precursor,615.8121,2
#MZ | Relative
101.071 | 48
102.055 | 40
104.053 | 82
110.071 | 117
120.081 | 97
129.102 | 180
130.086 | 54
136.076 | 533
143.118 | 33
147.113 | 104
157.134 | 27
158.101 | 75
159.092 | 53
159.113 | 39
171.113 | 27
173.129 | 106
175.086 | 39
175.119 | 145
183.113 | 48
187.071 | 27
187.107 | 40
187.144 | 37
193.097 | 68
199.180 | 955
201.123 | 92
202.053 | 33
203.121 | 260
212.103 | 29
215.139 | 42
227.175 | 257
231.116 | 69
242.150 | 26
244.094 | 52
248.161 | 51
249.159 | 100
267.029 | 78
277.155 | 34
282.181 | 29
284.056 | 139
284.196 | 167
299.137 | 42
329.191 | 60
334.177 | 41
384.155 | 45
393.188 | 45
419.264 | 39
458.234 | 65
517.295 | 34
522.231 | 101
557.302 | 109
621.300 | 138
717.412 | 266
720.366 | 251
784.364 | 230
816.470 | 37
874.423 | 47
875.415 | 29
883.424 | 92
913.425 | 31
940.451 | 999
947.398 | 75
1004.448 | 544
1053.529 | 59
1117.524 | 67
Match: IIGYYVEAM(ox)R (high, 99%)
Elemental formula: C56H87N13O16S
Theoretical neutral mass: 1229.6114 Da
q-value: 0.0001
Organism: Danio rerio
Observed mass: 1229.610 Da
Marked peaks: [(940.451, "y8-CH4SO"), (199.180, "a2"), (1004.448, "y8"), (136.076, "immonium Y"), (227.175, "b2"), (720.366, "y6-CH4SO"), (784.364, "y6"), (284.196, "b3"), (175.119, "y1"), (621.300, "y5"), (557.302, "y5-CH4SO"), (522.231, "y4"), (883.424, "y7-CH4SO"), (104.053, "immonium M"), (1117.524, "y9"), (458.234, "y4-CH4SO"), (329.191, "y3-CH4SO"), (1053.529, "y9-CH4SO"), (393.188, "y3"), (384.155, "int GYY"), (334.177, "int IGY"), (102.055, "immonium E"), (143.118, "int IG-CO"), (171.113, "int IG")]

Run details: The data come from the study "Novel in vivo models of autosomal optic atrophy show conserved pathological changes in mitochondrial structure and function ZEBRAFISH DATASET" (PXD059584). The sample material stems from Danio rerio. Recorded for this sample: material: larval heads. Digestion: trypsin. The peptides were measured on Q Exactive. The peak lists were processed by MaxQuant, which moves fragments of known charge to their 1+ m/z.